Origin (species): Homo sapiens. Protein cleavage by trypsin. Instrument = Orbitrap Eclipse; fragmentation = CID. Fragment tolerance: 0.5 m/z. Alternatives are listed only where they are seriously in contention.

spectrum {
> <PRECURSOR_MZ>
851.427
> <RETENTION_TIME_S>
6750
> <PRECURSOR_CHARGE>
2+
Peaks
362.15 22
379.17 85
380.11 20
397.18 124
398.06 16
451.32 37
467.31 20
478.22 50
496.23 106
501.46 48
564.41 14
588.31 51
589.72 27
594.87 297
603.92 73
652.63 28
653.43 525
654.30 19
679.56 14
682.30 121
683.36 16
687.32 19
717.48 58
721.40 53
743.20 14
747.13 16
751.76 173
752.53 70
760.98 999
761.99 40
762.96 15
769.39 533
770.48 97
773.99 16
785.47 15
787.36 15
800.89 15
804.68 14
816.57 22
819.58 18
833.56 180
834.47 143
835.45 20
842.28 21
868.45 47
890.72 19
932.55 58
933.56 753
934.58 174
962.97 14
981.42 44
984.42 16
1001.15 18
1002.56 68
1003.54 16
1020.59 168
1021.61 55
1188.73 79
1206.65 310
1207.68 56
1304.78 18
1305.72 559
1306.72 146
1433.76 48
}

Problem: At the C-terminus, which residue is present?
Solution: Tyrosine, i.e. Y.

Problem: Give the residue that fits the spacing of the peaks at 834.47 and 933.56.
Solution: Between the peaks lies a gap of 99.09, matching valine (V), for which the residue mass is 99.07.

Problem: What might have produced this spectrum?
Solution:
  [TMTpro]-DDWLVSWVQSY (firm)

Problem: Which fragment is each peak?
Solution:
397.18 y3
496.23 y4
682.30 y5
769.39 y6
868.45 y7
981.42 y8
721.40 b3
834.47 b4
933.56 b5
1020.59 b6
1206.65 b7
1305.72 b8
1433.76 b9
379.17 y3-H2O
478.22 y4-H2O
816.57 b4-H2O
1002.56 b6-H2O
1188.73 b7-H2O
398.06 y3 13C
683.36 y5 13C
770.48 y6 13C
835.45 b4 13C
934.58 b5 13C
1003.54 b6-H2O 13C
1021.61 b6 13C
1207.68 b7 13C
1306.72 b8 13C

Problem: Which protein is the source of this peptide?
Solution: DNA-dependent protein kinase catalytic subunit (PRKDC, P78527), residues 3270 to 3280.

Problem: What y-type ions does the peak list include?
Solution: y3, y4, y5, y6, y7 and y8.

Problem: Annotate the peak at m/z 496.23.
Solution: m/z 496.23 is identified as y4, representing the last 4 residues (VQSY), charge 1+.